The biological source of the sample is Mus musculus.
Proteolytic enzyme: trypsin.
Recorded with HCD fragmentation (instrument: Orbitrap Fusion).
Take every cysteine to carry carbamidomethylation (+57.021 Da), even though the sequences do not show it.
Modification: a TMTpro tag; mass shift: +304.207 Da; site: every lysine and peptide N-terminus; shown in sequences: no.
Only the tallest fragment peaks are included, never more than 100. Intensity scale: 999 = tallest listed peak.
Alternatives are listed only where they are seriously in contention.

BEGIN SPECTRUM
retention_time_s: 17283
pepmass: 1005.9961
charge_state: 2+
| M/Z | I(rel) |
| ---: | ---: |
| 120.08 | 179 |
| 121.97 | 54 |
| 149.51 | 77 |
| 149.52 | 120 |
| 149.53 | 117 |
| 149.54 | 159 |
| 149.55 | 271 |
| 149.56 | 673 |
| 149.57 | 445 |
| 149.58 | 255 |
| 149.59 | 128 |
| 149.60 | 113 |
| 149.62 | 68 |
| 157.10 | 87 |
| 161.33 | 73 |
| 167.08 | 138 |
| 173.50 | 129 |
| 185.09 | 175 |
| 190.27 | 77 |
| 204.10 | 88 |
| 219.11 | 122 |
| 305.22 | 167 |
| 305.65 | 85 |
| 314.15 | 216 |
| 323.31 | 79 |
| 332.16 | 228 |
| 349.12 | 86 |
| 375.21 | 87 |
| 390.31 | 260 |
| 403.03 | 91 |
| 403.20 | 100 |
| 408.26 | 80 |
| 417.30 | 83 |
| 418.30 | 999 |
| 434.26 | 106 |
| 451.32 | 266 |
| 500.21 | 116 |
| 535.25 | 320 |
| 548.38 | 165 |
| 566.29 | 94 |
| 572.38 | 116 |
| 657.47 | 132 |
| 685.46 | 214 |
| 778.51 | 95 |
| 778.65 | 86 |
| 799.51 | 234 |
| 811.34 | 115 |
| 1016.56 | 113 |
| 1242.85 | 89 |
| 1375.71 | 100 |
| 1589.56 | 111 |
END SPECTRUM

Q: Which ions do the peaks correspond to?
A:
- y2 +AN, 204.10
- y5 +PSF, 535.25
- b1 +L, 418.30
- b3 +PG, 572.38
- b4 +I, 685.46
- b5 +N, 799.51
- b7 +CG, 1016.56
- b10 +PDF, 1375.71
- a1, 390.31
- a4, 657.47
- internal PSF-H2O, 314.15
- internal PSF, 332.16
- internal PSFA, 403.20
- F immonium, 120.08
- whole tag, 305.22

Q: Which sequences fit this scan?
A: LPGINCGPDFTPSFAN
Confidence: near certain, 99%
Could also be: none found

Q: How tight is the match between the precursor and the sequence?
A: From the calculated m/z, 1005.9994, an error of -3.2 ppm follows.

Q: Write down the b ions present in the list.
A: b1, b3, b4, b5, b7 and b10.

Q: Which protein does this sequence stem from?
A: Eukaryotic translation initiation factor 4 gamma 1 (Eif4g1, Q6NZJ6), residues 661 to 676.

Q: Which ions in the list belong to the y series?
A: y2 and y5.